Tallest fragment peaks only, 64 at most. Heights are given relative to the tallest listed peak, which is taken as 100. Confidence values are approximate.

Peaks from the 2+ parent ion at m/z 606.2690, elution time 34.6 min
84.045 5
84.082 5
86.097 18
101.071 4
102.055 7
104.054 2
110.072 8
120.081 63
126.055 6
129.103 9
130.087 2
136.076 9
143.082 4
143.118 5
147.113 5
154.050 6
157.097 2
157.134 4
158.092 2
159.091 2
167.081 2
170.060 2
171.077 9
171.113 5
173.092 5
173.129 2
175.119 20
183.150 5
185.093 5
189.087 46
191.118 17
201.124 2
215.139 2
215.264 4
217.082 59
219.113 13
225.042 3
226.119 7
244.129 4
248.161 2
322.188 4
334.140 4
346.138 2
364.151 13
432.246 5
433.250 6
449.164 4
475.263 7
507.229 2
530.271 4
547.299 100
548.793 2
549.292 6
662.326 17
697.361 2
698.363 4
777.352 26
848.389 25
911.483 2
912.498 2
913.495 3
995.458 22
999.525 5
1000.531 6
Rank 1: SEFADDPQFR
Assignment confidence: 0.99
Modified residues: none
Formula: C53H74N14O19
Calculated mass: 1210.5255 Da
Error: -1.7 ppm
Cleavages seen: 7 of 9
Protein: Serine/threonine protein kinase (FRAAL0578, Q0RT50)
Residues: 59-68
Organism: Frankia alni
Residues the ladder does not order: S1-E2, P7-Q8
Annotation: 547.299 y4, 120.081 F immonium, 217.082 b2, 189.087 a2, 777.352 y6, 848.389 y7, 995.458 y8, 175.119 y1, 662.326 y5, 191.118 int. FA-CO, 219.113 int. FA, 364.151 b3, 102.055 E immonium, 226.119 int. PQ, 84.045 E-H2O immonium, 322.188 y2, 449.164 int. FADD, 530.271 y4-NH3, 101.071 Q immonium, 334.140 int. FAD, 346.138 b3-H2O, 158.092 y1-NH3

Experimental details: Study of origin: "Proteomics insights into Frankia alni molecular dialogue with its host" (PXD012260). Sample: Frankia alni ACN14a. Experimental condition: strain: ACN14a. The protease here was trypsin. Data were collected on Q Exactive.